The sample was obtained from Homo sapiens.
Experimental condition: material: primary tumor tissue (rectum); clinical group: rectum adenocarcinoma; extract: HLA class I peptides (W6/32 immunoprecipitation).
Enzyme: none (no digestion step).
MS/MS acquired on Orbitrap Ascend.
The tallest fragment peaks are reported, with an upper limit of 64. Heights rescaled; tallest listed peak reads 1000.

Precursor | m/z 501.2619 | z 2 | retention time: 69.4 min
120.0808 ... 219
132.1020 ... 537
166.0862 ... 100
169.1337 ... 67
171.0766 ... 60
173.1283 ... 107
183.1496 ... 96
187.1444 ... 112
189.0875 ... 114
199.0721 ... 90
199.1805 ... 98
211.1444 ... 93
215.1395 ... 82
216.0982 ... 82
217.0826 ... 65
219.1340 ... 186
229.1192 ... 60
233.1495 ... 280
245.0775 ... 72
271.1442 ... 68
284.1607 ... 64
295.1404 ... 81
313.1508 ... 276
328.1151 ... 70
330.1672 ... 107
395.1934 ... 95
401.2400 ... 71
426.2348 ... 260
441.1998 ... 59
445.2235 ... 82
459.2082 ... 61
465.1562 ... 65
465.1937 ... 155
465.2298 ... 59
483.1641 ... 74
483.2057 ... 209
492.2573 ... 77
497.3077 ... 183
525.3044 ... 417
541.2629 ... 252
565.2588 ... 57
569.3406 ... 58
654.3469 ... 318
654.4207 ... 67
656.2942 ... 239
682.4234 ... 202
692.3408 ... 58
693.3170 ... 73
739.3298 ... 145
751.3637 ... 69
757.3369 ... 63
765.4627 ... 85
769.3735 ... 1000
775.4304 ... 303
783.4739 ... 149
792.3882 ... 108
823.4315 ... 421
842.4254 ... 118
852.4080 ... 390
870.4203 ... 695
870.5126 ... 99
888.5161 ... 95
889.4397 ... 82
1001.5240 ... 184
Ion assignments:
- 132.10: y1 +L
- 233.15: y2 +T
- 211.14: b2 +LP
- 426.23: b4 +SQ
- 525.30: b5 +V
- 654.35: b6 +E
- 769.37: b7 +D
- 870.42: b8 +T
- 215.14: y2-H2O
- 330.17: y3-H2O
- 459.21: y4-H2O
- 751.36: b7-H2O
- 852.41: b8-H2O
- 183.15: a2
- 497.31: a5
- 842.43: a8
- 492.26: precursor-H2O^2
- 189.09: internal DT-CO
- 199.07: internal DT-H2O
- 216.10: internal SQ
- 217.08: internal DT
- 229.12: internal VE
- 245.08: internal ED
- 295.14: internal PSQ-H2O
- 313.15: internal PSQ
- 541.26: internal PSQVE
Peptide: LPSQVEDTL (confidence 98%)
Formula: C43H72N10O17 | Theoretical neutral mass: 1000.5077 Da | Intensity explained: 57% | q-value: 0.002 | Protein: TLD domain-containing protein 2 (TLDC2, A0PJX2) | Position in protein: 11-19 | Species: Homo sapiens | Observed mass: 1000.509 Da | Order taken from the database: L1-P2, S3-Q4